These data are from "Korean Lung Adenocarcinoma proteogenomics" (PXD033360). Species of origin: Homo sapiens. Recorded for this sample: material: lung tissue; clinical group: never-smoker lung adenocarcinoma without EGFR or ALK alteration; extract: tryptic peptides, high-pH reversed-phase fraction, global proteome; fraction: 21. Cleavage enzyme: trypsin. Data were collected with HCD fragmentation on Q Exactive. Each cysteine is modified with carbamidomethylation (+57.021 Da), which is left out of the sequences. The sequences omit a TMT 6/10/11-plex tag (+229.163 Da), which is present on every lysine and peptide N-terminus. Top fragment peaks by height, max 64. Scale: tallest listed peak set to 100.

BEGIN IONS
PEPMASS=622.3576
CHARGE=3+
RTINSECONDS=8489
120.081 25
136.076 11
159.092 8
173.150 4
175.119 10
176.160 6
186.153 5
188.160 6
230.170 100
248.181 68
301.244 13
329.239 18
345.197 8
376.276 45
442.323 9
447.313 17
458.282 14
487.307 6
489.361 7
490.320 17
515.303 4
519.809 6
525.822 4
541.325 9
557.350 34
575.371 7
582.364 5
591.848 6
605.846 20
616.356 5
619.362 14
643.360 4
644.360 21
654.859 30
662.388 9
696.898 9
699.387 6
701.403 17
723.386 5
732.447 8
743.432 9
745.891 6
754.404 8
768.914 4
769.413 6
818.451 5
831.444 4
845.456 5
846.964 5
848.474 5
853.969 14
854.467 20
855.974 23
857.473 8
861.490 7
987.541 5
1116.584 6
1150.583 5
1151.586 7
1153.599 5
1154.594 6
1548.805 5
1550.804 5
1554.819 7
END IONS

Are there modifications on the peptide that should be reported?
No, there is none to report.

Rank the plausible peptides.
VLDSGFREIENK
Est. probability: 99%

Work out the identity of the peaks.
- imm. F, 120.081
- tag ion, 230.170
- a1, 301.244
- b1, 329.239
- y1, 376.276
- b2, 442.323
- y2, 490.320
- b3, 557.350
- p-H2O^3, 616.356
- y3, 619.362
- y9^2, 654.859
- b5, 701.403
- y4, 732.447
- y11^2, 768.914
- y11^2 M+1, 769.413
- b6, 848.474
- y5, 861.490
- b7-NH3, 987.541
- b8-NH3, 1116.584

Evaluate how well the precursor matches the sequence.
The error is +2.7 ppm, given a calculated m/z of 622.3559.

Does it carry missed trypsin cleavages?
1, namely after R7.

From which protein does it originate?
Polymeric immunoglobulin receptor (PIGR, P01833), residues 586 to 597.